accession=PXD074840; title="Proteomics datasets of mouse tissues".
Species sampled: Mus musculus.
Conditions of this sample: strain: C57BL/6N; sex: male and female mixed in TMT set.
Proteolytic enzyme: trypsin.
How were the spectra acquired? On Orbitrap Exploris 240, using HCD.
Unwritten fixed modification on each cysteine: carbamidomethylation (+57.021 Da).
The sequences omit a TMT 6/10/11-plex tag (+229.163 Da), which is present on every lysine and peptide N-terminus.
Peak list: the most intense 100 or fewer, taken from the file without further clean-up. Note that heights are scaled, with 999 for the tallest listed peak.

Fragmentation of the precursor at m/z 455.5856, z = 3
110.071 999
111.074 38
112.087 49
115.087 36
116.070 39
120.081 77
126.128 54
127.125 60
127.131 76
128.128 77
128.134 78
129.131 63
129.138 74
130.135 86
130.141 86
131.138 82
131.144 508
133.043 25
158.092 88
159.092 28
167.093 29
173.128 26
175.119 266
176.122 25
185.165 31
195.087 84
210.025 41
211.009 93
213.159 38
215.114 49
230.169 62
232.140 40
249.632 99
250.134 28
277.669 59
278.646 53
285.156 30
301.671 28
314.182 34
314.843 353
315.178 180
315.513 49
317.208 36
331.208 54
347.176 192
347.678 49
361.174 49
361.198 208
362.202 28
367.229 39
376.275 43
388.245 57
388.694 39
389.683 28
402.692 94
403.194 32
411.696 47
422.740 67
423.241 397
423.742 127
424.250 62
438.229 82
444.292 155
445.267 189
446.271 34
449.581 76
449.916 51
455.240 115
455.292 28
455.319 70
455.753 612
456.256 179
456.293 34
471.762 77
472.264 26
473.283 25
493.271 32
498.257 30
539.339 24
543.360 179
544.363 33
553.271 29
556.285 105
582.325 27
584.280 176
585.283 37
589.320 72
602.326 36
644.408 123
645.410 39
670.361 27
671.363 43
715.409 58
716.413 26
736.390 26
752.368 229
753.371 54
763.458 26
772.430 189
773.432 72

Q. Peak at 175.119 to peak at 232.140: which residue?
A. Gap 57.021: glycine (G), residue mass 57.021.

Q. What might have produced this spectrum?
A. HGCHTVIVGR
Est. probability: 99%

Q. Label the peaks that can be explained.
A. y1 +R = 175.12, y2 +G = 232.14, y3 +V = 331.21, y4 +I = 444.29, y5 +V = 543.36, y6 +T = 644.41, b1 +H = 367.23, b2 +G = 424.25, b3 +C = 584.28, b4++ +H = 361.17, b5++ +T = 411.70, y1-NH3 = 158.09, y2-NH3 = 215.11, y3-NH3 = 314.18, y7-H2O = 763.46, b5-H2O++ = 402.69, a3 = 556.29, precursor-H2O+++ = 449.58, int. VI-CO = 185.17, int. VI = 213.16, immonium H = 110.07, immonium R-NH3 = 112.09, immonium C(cam) = 133.04, cleaved tag = 230.17, tag reporter = 126.13, tag reporter = 127.13, tag reporter = 127.13, tag reporter = 128.13, tag reporter = 128.13, tag reporter = 129.13, tag reporter = 129.14, tag reporter = 130.14, tag reporter = 130.14, tag reporter = 131.14, tag reporter = 131.14, immonium H isotope = 111.07, y1 isotope = 176.12, b5-H2O++ isotope = 403.19, precursor-H2O+++ isotope = 449.92, y5 isotope = 544.36, b3 isotope = 585.28, y6 isotope = 645.41

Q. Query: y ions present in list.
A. y1, y2, y3, y4, y5 and y6.

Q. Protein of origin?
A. Peroxisomal 2,4-dienoyl-CoA reductase [(3E)-enoyl-CoA-producing] (Decr2, Q9WV68), residues 51 to 60.

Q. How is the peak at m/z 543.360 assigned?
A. The ion y5 accounts for m/z 543.360: the last 5 residues (VIVGR), charge 1+.